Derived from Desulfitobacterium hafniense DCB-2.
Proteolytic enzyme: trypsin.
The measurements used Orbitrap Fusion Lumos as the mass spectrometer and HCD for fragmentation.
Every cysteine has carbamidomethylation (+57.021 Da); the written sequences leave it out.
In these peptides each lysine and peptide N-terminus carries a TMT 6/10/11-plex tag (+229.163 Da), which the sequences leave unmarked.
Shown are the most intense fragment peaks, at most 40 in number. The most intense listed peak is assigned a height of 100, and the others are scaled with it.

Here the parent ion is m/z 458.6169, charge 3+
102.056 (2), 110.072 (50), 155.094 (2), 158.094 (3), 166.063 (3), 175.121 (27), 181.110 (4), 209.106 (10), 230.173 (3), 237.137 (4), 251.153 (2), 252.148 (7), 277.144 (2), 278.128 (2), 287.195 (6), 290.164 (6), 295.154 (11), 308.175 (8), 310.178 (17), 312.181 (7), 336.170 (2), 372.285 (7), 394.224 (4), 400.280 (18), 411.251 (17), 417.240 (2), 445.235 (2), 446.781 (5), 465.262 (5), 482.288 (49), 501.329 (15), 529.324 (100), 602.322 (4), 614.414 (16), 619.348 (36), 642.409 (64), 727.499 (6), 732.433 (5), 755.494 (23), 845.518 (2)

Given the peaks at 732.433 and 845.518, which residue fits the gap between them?
The gap amounts to 113.085; the matching residue is leucine or isoleucine (L/I) at residue mass 113.084.

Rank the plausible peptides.
GLELIHAVHR - confident, 99%

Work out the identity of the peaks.
529.32: b3
642.41: b4
110.07: imm. H
482.29: y4
619.35: y5
175.12: y1
755.49: b5
400.28: b2
411.25: y3
310.18: y5^2
614.41: a4
501.33: a3
295.15: y2-17
209.11: int HA
308.18: int HAV
312.18: y2
372.29: a2
727.50: a5
287.20: b1
732.43: y6
465.26: y4-17
446.78: b6^2
181.11: int HA-28
602.32: y5-17
237.14: int VH
394.22: y3-17
158.09: y1-17
230.17: whole tag
445.24: int HAVH
845.52: y7
251.15: int IH
102.06: imm. E

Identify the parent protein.
Membrane dipeptidase (Dhaf_3100, B8G062), residues 65 to 74.

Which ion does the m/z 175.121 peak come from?
mz=175.121; ion=y1; description=the last residue (R), charge 1+

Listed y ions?
y1, y2, y3, y4, y5, y6 and y7.